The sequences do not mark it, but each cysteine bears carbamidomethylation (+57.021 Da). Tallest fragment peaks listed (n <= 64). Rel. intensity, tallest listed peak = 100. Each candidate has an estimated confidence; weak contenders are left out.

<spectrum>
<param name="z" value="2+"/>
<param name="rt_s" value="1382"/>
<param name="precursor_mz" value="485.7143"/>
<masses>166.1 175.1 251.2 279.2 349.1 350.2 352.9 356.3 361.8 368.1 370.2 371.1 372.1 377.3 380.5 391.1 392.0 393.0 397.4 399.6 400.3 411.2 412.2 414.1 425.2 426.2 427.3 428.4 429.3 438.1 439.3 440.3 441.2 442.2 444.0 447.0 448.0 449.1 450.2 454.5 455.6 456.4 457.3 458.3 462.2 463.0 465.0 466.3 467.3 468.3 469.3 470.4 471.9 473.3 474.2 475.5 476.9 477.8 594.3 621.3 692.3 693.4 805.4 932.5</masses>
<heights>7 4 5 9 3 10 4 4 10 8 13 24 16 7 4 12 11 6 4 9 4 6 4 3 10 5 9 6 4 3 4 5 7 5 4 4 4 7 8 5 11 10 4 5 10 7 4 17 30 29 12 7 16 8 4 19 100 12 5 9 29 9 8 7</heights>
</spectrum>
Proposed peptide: [Formyl]-HIAEDSDR (prob. 90%)
Modifications: formylation on the N-terminus
Intensity explained: 31%
Bonds covered: 5 of 7
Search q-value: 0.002
Source protein: Tropomyosin beta chain (TPM2, P07951)
Species: Homo sapiens
Measured neutral mass: 969.414 Da
Stretches of unproven order: E4-D5, S6-D7
Ions assigned: 166.1 [b1], 175.1 [y1], 251.2 [a2], 279.2 [b2], 350.2 [b3], 377.3 [y3], 476.9 [precursor-H2O++], 594.3 [b5], 621.3 [y5], 692.3 [y6], 693.4 [y6 13C], 805.4 [y7]

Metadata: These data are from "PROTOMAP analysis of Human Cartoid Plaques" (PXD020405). The sample is from Homo sapiens. 100 µg protein extract separated on 10% SDS-PAGE; each lane cut into 22 bands, in-gel trypsin digestion; label-free LC-MS/MS on LTQ or LTQ Orbitrap Velos. Enzyme used for proteolysis: trypsin. Fragmentation = CID. Fragment masses are of low resolution, good to about 0.5 m/z.